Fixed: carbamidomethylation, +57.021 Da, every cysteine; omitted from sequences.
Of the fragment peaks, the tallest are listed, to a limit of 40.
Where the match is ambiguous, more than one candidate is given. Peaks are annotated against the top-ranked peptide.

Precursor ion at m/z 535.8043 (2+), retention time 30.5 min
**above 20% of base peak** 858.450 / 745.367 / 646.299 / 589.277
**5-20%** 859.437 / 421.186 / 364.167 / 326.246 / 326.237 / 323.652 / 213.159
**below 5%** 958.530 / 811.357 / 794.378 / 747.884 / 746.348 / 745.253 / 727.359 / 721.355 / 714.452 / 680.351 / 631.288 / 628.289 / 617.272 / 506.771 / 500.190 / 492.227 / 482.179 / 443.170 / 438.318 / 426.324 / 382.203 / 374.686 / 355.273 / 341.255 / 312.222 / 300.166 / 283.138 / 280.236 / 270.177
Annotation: 213.159 b2, 283.138 int GPAG, 323.652 y7++, 326.246 b3, 364.167 y3, 421.186 y4, 443.170 int PAGCG, 492.227 y5, 589.277 y6, 646.299 y7, 745.367 y8, 858.450 y9
Proposed peptides: {"LVLVGPAGCGK": "very strong"}
Mods: only the fixed ones; Elemental formula: C47H83N13O13S; Calculated mass: 1069.5954 Da; Error: -1.3 ppm; Intensity explained: 77%; Bonds covered: 7 of 10; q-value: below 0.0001; Protein: Chromosome replication regulator protein HdaA (hdaA, A0A0H3C884); Position in protein: 44-54; Stretches of unproven order: L1-V2, C9-K11

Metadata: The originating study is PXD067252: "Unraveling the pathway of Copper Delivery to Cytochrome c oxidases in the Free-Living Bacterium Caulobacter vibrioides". Material from Caulobacter vibrioides NA1000 was analysed. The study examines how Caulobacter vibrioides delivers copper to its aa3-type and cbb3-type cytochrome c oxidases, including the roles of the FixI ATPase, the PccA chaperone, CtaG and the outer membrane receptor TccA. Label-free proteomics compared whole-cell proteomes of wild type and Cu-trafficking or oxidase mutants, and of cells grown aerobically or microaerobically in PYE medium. The sample: strain: NA1000; material: whole cells. The digestion used trypsin. Measured on timsTOF Pro.